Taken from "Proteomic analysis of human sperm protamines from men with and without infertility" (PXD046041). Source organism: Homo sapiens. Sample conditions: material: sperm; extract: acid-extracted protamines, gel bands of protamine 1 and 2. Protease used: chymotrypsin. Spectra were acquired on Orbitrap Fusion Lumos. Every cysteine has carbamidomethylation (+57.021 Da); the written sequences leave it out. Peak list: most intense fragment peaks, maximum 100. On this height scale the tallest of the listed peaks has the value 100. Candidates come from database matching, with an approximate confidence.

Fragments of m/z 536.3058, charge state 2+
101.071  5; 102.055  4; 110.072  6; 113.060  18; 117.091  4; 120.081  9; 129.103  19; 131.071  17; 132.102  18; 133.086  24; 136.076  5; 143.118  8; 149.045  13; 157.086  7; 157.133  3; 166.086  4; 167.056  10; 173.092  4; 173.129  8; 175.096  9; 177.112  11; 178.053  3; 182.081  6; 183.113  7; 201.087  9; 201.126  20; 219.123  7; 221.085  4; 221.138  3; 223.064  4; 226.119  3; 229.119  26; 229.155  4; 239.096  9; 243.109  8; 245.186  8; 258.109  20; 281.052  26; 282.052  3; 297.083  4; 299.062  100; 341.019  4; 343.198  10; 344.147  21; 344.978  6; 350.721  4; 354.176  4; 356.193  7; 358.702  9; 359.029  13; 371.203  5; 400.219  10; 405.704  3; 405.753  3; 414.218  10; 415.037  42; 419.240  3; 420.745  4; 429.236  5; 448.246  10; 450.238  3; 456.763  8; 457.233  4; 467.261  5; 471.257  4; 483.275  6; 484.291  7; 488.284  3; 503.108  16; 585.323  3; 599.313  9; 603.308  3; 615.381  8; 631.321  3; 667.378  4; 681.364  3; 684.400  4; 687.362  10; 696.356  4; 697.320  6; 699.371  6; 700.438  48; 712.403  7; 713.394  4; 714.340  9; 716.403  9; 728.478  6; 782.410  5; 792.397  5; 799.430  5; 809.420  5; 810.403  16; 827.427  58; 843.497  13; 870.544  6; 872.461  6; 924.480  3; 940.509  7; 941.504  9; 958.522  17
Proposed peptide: IDDLKNQIL
Reliability: 0.50
Lower-ranked matches: IDDLKNQII [0.50]
Observed mass: 1070.597 Da
Annotated peaks (top candidate): 101.071 = Q immonium, 132.102 = y1, 201.126 = a2, 229.119 = b2, 245.186 = y2, 344.147 = b3, 356.193 = NQI internal, 371.203 = KNQ internal, 405.704 = b7-NH3 2+, 414.218 = b7 2+, 429.236 = a4, 457.233 = b4, 471.257 = y8-NH3 2+, 484.291 = LKNQ internal, 585.323 = b5, 615.381 = y5, 681.364 = b6-H2O, 699.371 = b6, 728.478 = y6, 799.430 = a7, 809.420 = b7-H2O, 810.403 = b7-NH3, 827.427 = b7, 843.497 = y7, 940.509 = b8, 941.504 = y8-NH3, 958.522 = y8